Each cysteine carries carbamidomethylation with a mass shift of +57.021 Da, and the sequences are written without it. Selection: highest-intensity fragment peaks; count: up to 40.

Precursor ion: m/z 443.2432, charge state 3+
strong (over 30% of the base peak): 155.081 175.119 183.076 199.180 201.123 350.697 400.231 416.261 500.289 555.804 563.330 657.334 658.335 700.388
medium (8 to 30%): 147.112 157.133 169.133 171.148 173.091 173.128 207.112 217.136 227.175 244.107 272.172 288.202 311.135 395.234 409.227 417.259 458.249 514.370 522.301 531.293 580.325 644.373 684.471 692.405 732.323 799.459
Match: EAQSLVHFQLR (high)
Elemental formula: C59H94N18O17 | Precursor error: +2.5 ppm | Share of listed intensity explained: 51% | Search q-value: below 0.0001 | Protein: Puratrophin-1 (PLEKHG4, Q58EX7) | Residues: 893-903 | Species: Homo sapiens | Residues whose order the peaks leave open: E1-Q3, S4-L5
Identified fragments:
* 173.091 = a(2)
* 173.128 = internal-SL-CO
* 175.119 = y(1)
* 183.076 = b(2)-H2O
* 201.123 = internal-SL
* 288.202 = y(2)
* 311.135 = b(3)-H2O
* 350.697 = y(5)(2+)
* 400.231 = y(6)(2+)
* 416.261 = y(3)
* 500.289 = y(8)(2+)
* 555.804 = y(9)-NH3(2+)
* 563.330 = y(4)
* 700.388 = y(5)
* 799.459 = y(6)

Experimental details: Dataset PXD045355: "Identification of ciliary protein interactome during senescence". The sample was prepared from Homo sapiens. The enzyme used for digestion was trypsin. The data come from Q Exactive.